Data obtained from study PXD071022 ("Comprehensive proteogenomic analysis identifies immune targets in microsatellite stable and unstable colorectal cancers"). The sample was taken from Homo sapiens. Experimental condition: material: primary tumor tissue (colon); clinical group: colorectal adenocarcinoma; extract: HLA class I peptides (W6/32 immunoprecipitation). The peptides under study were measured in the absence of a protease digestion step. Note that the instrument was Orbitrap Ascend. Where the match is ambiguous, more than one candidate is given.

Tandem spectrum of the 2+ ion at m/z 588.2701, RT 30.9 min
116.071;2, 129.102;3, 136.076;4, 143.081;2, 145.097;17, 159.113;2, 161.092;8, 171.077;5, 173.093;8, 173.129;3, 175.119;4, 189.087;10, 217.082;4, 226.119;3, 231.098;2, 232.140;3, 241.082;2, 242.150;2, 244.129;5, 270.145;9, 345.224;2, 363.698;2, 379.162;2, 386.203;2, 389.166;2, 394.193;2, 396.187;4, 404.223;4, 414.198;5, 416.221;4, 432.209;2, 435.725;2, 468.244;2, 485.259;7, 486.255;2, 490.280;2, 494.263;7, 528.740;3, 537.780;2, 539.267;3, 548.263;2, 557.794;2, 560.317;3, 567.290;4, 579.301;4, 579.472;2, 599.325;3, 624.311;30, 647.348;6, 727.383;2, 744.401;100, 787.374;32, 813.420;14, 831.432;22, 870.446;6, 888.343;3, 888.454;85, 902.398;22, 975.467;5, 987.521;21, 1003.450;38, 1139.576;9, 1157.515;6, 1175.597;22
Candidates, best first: {"TATDYGYTQR": 0.99}
Mods: none
Formula: C50H74N14O19
Precursor mass error: +0.2 ppm
Matched intensity: 28%
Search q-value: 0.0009
Stretches of unproven order: T1-A2, T8-Q9
Assignments: 136.076 (imm(Y)), 145.097 (a2), 173.093 (b2), 175.119 (y1), 389.166 (b4), 394.193 (y6^2), 404.223 (y3), 528.740 (y9-H2O^2), 567.290 (y4), 624.311 (y5), 787.374 (y6), 902.398 (y7), 1003.450 (y8)
Apparently also in the isolation window: TSVGSPSNTIGR (2+), giving 189.087 (b2), 232.140 (y2), 345.224 (y3), 432.209 (b5), 560.317 (y5), 647.348 (y6), 744.401 (y7), 831.432 (y8), 888.454 (y9), 987.521 (y10)